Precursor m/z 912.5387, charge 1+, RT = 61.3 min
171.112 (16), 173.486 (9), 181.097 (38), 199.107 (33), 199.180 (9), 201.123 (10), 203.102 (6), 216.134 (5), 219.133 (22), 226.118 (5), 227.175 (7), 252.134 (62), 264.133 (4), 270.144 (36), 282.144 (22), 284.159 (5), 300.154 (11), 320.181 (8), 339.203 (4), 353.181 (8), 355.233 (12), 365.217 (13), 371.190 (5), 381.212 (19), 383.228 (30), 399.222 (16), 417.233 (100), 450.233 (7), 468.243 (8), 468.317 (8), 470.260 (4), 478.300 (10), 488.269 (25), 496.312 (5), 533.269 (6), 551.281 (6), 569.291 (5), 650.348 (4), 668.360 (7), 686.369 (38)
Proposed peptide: LLPTAPTTV (prob. 0.99)
Chemical formula: C42H73N9O13
Precursor mass error: -1.5 ppm
Share of listed intensity explained: 69%
Bonds covered: 5 of 8
Source protein: Activating transcription factor 7-interacting protein 1 (ATF7IP, Q6VMQ6)
Organism: Homo sapiens
Measured neutral mass: 911.531 Da
Stretches of unproven order: P3-T4, T8-V9
Assignments:
171.112 16 unknown
173.486 9 unknown
181.097 38 unknown
199.107 33 unknown
199.180 9 a2
201.123 10 y2-H2O
203.102 6 unknown
216.134 5 unknown
219.133 22 y2
226.118 5 unknown
227.175 7 b2
252.134 62 int PTA-H2O
264.133 4 unknown
270.144 36 int PTA
282.144 22 int PTT-H2O
284.159 5 unknown
300.154 11 int PTT
320.181 8 y3
339.203 4 unknown
353.181 8 unknown
355.233 12 unknown
365.217 13 unknown
371.190 5 int TAPT
381.212 19 unknown
383.228 30 int LPTA
399.222 16 y4-H2O
417.233 100 y4
450.233 7 unknown
468.243 8 int PTAPT
468.317 8 a5
470.260 4 y5-H2O
478.300 10 b5-H2O
488.269 25 y5
496.312 5 b5
533.269 6 unknown
551.281 6 unknown
569.291 5 int PTAPTT
650.348 4 unknown
668.360 7 y7-H2O
686.369 38 y7

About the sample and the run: Sample organism: Homo sapiens. Sample details: run type: fraction series; strain: SK-N-MC expressing HLA-A*02:01; material: cells; health: Ewing sarcoma; treatment: untreated; extract: HLA class I peptides (bb7.2 immunoprecipitation); fraction: 7. These are peptides measured without any protease digest. MS instrument: Orbitrap Fusion.